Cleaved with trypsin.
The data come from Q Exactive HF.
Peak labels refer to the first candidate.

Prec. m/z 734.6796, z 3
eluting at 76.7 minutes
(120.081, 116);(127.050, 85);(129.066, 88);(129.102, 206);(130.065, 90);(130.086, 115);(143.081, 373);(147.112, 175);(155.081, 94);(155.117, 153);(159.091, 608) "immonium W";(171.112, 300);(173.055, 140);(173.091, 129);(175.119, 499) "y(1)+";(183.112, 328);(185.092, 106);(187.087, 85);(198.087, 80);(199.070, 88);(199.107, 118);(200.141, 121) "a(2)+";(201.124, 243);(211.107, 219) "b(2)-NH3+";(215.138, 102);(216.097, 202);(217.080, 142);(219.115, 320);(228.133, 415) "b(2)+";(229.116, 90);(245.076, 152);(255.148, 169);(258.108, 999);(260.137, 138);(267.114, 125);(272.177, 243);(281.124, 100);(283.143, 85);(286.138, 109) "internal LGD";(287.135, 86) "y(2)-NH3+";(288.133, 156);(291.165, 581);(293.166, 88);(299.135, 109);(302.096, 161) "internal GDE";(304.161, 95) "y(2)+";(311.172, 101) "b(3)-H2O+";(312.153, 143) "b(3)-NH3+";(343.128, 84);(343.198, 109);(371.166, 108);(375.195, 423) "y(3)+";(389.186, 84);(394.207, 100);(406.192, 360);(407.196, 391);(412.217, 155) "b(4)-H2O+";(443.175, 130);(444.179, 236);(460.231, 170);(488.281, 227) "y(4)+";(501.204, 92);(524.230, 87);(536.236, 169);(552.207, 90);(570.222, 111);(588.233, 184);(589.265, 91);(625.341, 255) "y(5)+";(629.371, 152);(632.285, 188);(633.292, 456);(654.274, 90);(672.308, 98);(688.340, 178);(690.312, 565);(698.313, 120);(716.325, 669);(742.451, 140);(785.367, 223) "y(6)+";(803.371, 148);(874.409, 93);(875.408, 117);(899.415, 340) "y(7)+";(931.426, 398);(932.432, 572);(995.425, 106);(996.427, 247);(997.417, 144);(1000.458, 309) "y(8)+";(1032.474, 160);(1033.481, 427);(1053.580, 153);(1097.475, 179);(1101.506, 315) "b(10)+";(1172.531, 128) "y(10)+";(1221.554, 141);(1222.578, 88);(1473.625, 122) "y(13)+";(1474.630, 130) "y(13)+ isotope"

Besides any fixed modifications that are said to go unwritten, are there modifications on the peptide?
Yes, the peptide has carbamidomethylation on C14.

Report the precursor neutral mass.
2201.017 Da, obtained as 3 × (m/z − 1.00728).

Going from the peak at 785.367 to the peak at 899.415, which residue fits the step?
The spacing of 114.048 matches asparagine (N), whose residue mass is 114.043.

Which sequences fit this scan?
LNTTWLGDEATTNC(cam)HIAER
Posterior probability: 99%